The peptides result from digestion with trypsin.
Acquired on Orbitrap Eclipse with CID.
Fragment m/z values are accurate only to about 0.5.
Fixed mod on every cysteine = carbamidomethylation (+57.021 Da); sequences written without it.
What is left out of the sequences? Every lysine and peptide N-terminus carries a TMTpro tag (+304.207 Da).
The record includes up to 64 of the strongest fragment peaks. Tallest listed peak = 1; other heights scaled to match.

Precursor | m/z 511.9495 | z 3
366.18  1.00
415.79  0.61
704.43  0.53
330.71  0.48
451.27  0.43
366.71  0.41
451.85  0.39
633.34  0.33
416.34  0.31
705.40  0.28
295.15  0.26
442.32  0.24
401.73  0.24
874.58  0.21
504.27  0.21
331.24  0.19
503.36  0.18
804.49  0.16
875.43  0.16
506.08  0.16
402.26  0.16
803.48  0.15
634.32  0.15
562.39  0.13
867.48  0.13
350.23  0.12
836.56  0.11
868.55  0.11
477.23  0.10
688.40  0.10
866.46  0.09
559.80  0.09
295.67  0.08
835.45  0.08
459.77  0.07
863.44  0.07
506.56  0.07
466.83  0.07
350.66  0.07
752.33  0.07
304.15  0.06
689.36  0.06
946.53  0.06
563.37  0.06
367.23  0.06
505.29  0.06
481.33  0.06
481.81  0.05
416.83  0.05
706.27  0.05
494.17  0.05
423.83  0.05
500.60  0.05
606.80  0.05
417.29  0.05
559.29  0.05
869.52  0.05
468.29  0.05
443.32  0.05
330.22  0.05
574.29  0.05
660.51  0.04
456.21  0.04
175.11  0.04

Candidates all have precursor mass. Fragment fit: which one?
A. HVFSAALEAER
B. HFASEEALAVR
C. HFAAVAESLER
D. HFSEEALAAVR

C - HFAAVAESLER. How many b and y ions match? 6 for A, 7 for B, 17 for C and 6 for D.

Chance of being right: 0.99
Assignments: 366.18 (b4++); 415.79 (b5++); 704.43 (y6); 330.71 (b3++); 451.27 (b6++); 633.34 (y5); 705.40 (y6 isotope); 295.15 (b2++); 442.32 (b1); 874.58 (y8); 504.27 (y4); 506.08 (p-H2O+++); 402.26 (y7++); 803.48 (y7); 634.32 (y5 isotope); 304.15 (y2); 505.29 (y4 isotope); 559.29 (b8++); 443.32 (b1 isotope); 660.51 (b3); 175.11 (y1)